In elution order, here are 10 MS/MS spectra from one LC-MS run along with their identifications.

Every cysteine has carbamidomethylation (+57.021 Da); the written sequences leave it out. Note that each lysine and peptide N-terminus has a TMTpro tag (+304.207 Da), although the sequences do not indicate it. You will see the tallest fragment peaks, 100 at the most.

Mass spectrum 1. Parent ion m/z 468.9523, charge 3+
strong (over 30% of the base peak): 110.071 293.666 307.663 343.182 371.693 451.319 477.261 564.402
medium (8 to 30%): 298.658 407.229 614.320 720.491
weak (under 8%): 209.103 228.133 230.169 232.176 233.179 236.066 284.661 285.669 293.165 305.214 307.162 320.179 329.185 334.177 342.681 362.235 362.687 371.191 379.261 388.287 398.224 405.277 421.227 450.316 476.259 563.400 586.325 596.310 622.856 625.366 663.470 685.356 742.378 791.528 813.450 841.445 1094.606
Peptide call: GDHAGVLK, high
Calculated mass: 1403.8382 Da
Precursor error: -2.2 ppm
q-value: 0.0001
Order taken from the database: none
Interpreted peaks: 110.07 [imm(H)], 209.10 [int. HA], 228.13 [int. AGV], 298.66 [b3-H2O^2], 305.21 [whole tag], 307.66 [b3^2], 334.18 [b4-H2O^2], 343.18 [b4^2], 362.24 [b1], 362.69 [b5-H2O^2], 371.69 [b5^2], 421.23 [b6^2], 451.32 [y1], 477.26 [b2], 564.40 [y2], 586.33 [a3], 596.31 [b3-H2O], 614.32 [b3], 663.47 [y3], 685.36 [b4], 720.49 [y4], 742.38 [b5], 791.53 [y5], 813.45 [a6], 841.45 [b6]

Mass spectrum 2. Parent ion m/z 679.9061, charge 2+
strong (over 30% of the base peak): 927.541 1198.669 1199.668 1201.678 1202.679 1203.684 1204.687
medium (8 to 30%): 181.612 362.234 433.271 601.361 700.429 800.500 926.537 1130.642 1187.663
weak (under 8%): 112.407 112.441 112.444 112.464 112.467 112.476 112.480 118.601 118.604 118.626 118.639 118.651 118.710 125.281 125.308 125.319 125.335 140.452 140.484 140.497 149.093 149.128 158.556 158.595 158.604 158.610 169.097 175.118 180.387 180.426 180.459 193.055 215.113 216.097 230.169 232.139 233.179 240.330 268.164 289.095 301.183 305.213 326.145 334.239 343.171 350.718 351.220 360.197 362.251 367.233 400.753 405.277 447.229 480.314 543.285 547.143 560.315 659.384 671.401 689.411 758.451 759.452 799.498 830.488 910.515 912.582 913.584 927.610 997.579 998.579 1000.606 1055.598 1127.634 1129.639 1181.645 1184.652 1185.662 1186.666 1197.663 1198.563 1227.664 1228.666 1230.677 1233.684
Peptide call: GAPAVVISQGR, high
Calculated mass: 1357.8002 Da
Precursor error: -1.9 ppm
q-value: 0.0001
Order taken from the database: P3-A4
Interpreted peaks: 175.12 [y1], 215.11 [y2-NH3], 232.14 [y2], 305.21 [whole tag], 334.24 [a1], 343.17 [y3-NH3], 360.20 [y3], 362.23 [b1], 405.28 [a2], 433.27 [b2], 447.23 [y4], 543.29 [y5-NH3], 560.32 [y5], 601.36 [b4], 659.38 [y6], 700.43 [b5], 758.45 [y7], 799.50 [b6], 912.58 [b7], 926.54 [y9], 997.58 [y10]

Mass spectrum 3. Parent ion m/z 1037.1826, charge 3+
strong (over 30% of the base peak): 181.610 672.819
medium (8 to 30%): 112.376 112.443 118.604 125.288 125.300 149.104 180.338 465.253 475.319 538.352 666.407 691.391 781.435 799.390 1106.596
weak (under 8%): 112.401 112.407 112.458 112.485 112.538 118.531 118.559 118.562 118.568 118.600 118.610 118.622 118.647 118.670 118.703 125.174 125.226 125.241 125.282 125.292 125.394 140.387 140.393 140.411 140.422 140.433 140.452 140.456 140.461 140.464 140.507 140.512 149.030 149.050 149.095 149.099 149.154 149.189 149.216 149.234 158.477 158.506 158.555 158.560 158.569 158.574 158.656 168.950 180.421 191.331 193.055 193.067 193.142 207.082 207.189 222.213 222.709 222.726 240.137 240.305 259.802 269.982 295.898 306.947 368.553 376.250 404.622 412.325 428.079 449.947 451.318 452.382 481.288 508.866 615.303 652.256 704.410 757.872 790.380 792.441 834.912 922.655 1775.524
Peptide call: AVTDTHENGDLGTASETPLDDGASK, high
Calculated mass: 3108.5344 Da
Precursor error: -2.7 ppm
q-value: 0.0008
Order taken from the database: T3-D4, E7-G9, L11-G12, T13-T17, P18-D20, G22-A23
Interpreted peaks: 376.25 [b1], 451.32 [y1], 465.25 [b6^2], 475.32 [b2], 538.35 [y2], 615.30 [b9^2], 666.41 [y4], 672.82 [b10^2], 691.39 [b4], 757.87 [b12^2], 781.44 [y5], 792.44 [b5], 799.39 [b13-H2O^2], 834.91 [b14-H2O^2], 1106.60 [y8]

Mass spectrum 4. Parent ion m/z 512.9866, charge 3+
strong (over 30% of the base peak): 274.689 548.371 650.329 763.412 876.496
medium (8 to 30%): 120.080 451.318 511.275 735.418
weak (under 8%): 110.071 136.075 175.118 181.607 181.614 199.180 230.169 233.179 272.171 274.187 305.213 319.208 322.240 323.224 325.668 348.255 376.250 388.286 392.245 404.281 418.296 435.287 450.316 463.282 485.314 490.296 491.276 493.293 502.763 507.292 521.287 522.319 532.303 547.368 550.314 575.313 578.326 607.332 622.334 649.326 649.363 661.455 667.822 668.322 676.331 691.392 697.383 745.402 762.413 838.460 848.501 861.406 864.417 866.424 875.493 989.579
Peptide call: SEEILIPK, high
Calculated mass: 1535.9420 Da
Precursor error: -2.6 ppm
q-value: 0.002
Order taken from the database: none
Interpreted peaks: 274.69 [y2^2], 305.21 [whole tag], 392.25 [b1], 451.32 [y1], 493.29 [a2], 521.29 [b2], 548.37 [y2], 622.33 [a3], 650.33 [b3], 661.46 [y3], 735.42 [a4], 745.40 [b4-H2O], 763.41 [b4], 848.50 [a5], 876.50 [b5], 989.58 [b6]

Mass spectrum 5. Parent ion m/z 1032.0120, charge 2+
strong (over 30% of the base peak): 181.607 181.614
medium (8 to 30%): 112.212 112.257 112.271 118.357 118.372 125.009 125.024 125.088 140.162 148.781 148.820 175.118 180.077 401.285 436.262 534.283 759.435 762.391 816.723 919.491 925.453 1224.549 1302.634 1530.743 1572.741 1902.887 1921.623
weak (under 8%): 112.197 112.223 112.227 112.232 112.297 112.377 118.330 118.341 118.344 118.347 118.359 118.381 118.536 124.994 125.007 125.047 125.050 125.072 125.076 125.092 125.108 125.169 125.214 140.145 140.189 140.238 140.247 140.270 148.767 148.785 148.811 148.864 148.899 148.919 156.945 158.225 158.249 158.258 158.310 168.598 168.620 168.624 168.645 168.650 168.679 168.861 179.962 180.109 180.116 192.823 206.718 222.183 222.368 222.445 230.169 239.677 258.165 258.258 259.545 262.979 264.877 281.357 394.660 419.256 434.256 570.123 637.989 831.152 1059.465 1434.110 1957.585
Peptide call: NDVEYYSETQELLR, fairly high
Calculated mass: 2062.0180 Da
Precursor error: -4.1 ppm
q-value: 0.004
Order taken from the database: V3-E4, Y6-E8, T9-E11
Interpreted peaks: 175.12 [y1], 401.29 [y3], 419.26 [b1], 534.28 [b2], 759.44 [y6], 762.39 [b4], 925.45 [b5]

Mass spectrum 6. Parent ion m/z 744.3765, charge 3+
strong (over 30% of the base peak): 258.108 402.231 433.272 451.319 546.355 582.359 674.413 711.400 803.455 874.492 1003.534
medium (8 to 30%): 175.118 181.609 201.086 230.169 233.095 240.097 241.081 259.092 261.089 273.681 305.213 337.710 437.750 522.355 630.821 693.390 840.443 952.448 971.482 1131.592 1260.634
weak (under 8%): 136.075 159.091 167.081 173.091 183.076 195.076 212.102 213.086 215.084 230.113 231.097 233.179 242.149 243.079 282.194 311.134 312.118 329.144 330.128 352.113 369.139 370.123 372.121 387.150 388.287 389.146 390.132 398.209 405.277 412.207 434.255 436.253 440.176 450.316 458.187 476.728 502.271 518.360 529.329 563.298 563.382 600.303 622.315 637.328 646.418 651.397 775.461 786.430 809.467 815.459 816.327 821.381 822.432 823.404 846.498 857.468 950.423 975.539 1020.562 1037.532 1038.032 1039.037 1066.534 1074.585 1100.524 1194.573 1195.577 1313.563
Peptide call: QLQEAEQEMEEMK, high
Calculated mass: 2230.1107 Da
Precursor error: -1.3 ppm
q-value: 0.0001
Order taken from the database: none
Interpreted peaks: 173.09 [int. EA-CO], 183.08 [int. EA-H2O], 201.09 [int. EA], 230.11 [int. QE-CO], 231.10 [int. EE-CO], 233.10 [int. EM-CO], 240.10 [int. QE-H2O], 241.08 [int. EE-H2O], 242.15 [int. LQ], 243.08 [int. EM-H2O], 258.11 [int. QE], 259.09 [int. EE], 261.09 [int. EM], 305.21 [whole tag], 311.13 [int. QEA-H2O], 312.12 [int. EAE-H2O], 329.14 [int. QEA], 330.13 [int. EAE], 369.14 [int. EQE-H2O], 372.12 [int. EME-H2O], 387.15 [int. EQE], 389.15 [int. QEM], 390.13 [int. EME], 405.28 [a1], 433.27 [b1], 451.32 [y1], 458.19 [int. QEAE], 518.36 [a2], 529.33 [b2-NH3], 546.36 [b2], 582.36 [y2], 646.42 [a3], 674.41 [b3], 693.39 [y3-H2O], 711.40 [y3], 775.46 [a4], 786.43 [b4-NH3], 803.46 [b4], 822.43 [y4-H2O], 840.44 [y4], 846.50 [a5], 857.47 [b5-NH3], 874.49 [b5], 971.48 [y5], 975.54 [a6], 1003.53 [b6], 1100.52 [y6], 1131.59 [b7], 1260.63 [b8]

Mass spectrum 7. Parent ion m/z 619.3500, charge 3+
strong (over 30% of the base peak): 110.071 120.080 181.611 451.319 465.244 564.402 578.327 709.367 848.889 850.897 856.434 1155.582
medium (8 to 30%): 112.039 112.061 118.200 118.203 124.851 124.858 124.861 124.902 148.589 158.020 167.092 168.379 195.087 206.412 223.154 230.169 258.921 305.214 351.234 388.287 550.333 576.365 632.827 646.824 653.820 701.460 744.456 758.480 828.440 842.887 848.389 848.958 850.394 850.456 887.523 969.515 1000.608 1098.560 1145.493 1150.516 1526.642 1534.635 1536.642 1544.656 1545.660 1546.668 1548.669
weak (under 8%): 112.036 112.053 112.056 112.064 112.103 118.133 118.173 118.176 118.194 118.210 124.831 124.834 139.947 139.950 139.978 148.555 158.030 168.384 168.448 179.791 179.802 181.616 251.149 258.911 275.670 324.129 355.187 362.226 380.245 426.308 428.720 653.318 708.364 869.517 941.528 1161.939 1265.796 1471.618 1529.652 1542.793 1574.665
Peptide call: CIMFLEGHLK, high
Calculated mass: 1855.0345 Da
Precursor error: -3.4 ppm
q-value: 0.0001
Order taken from the database: none
Interpreted peaks: 110.07 [imm(H)], 120.08 [imm(F)], 167.09 [int. GH-CO], 195.09 [int. GH], 223.15 [int. HL-CO], 251.15 [int. HL], 305.21 [whole tag], 324.13 [int. EGH], 351.23 [y3^2], 451.32 [y1], 465.24 [b1], 550.33 [a2], 564.40 [y2], 578.33 [b2], 646.82 [b8^2], 701.46 [y3], 709.37 [b3], 758.48 [y4], 828.44 [a4], 856.43 [b4], 869.52 [y5-H2O], 887.52 [y5], 941.53 [a5], 969.52 [b5], 1000.61 [y6], 1098.56 [b6], 1155.58 [b7]

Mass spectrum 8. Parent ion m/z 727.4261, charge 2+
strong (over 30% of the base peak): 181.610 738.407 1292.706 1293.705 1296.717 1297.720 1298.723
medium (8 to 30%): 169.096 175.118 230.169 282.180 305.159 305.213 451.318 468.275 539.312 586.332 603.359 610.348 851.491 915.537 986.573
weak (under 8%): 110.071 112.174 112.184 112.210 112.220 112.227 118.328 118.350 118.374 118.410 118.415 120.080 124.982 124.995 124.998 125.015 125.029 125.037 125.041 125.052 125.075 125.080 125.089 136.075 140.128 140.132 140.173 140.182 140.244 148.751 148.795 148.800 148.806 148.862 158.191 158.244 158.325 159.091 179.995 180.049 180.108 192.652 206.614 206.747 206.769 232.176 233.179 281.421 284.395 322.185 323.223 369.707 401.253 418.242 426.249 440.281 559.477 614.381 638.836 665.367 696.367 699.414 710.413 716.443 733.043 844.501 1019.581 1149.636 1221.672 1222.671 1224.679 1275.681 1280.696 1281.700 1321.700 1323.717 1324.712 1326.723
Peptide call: YAAQLPALFR, high
Calculated mass: 1452.8414 Da
Precursor error: -2.6 ppm
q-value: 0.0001
Order taken from the database: P6-A7
Interpreted peaks: 120.08 [imm(F)], 136.08 [imm(Y)], 175.12 [y1], 282.18 [int. LPA], 305.16 [y2-NH3], 305.21 [whole tag], 322.19 [y2], 418.24 [y3-NH3], 440.28 [a1], 468.28 [b1], 539.31 [b2], 586.33 [y5-NH3], 603.36 [y5], 610.35 [b3], 699.41 [y6-NH3], 710.41 [a4], 716.44 [y6], 738.41 [b4], 844.50 [y7], 851.49 [b5], 915.54 [y8], 986.57 [y9], 1019.58 [b7]

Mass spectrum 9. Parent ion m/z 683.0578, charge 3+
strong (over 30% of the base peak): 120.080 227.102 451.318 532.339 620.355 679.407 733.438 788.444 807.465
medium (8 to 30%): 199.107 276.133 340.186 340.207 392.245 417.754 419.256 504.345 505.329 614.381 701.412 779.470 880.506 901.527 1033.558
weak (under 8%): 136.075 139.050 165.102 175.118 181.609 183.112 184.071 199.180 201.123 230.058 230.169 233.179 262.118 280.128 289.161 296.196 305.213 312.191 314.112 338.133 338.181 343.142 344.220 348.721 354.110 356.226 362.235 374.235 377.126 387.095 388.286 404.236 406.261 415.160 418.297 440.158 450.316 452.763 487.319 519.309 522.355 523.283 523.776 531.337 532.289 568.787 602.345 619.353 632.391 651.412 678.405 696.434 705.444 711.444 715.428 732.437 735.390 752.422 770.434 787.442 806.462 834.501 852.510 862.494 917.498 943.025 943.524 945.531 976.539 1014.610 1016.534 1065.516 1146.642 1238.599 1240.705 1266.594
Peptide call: GGIFQPELLSSYK, high
Calculated mass: 2046.1647 Da
Precursor error: -6.4 ppm
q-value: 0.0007
Order taken from the database: P6-E7
Interpreted peaks: 120.08 [imm(F)], 136.08 [imm(Y)], 183.11 [int. LS-H2O], 199.11 [int. PE-CO], 201.12 [int. LS], 227.10 [int. PE], 276.13 [int. FQ], 305.21 [whole tag], 338.13 [int. SSY], 340.19 [int. PEL], 362.24 [b1], 419.26 [b2], 451.32 [y1], 504.35 [a3], 532.34 [b3], 614.38 [y2], 651.41 [a4], 679.41 [b4], 701.41 [y3], 770.43 [y4-H2O], 779.47 [a5], 788.44 [y4], 807.47 [b5], 901.53 [y5], 1014.61 [y6], 1016.53 [b7-NH3], 1033.56 [b7], 1146.64 [b8], 1240.71 [y8]

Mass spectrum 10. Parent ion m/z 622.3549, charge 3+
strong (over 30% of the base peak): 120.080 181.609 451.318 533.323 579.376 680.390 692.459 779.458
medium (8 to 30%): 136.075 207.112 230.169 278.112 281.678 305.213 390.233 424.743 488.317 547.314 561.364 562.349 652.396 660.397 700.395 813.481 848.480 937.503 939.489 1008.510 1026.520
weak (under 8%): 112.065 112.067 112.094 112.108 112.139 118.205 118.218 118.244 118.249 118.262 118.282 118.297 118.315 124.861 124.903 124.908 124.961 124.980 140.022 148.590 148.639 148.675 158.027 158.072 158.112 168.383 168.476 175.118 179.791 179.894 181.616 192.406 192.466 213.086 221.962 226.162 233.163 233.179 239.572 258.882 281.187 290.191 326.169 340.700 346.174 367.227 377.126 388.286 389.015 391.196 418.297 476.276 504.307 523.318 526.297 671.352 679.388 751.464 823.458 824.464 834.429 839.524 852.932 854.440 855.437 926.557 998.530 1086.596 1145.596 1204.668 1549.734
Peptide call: LDFVCSFLQK, high
Calculated mass: 1864.0414 Da
Precursor error: +0.8 ppm
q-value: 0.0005
Order taken from the database: none
Interpreted peaks: 120.08 [imm(F)], 226.16 [y1^2], 281.68 [y2-NH3^2], 290.19 [y2^2], 305.21 [whole tag], 418.30 [b1], 451.32 [y1], 533.32 [b2], 561.36 [y2-H2O], 562.35 [y2-NH3], 579.38 [y2], 652.40 [a3], 680.39 [b3], 692.46 [y3], 751.46 [a4], 779.46 [b4], 839.52 [y4], 926.56 [y5], 939.49 [b5], 998.53 [a6], 1008.51 [b6-H2O], 1026.52 [b6], 1086.60 [y6]

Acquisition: The biological source of the sample is Homo sapiens. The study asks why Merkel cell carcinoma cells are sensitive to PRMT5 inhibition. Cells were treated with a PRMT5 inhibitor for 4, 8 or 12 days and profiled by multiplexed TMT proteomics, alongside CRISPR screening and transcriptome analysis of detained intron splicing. Recorded for this sample: material: Merkel cell carcinoma cells. Enzyme: trypsin. Spectra were acquired by HCD fragmentation; the instrument was Orbitrap Eclipse.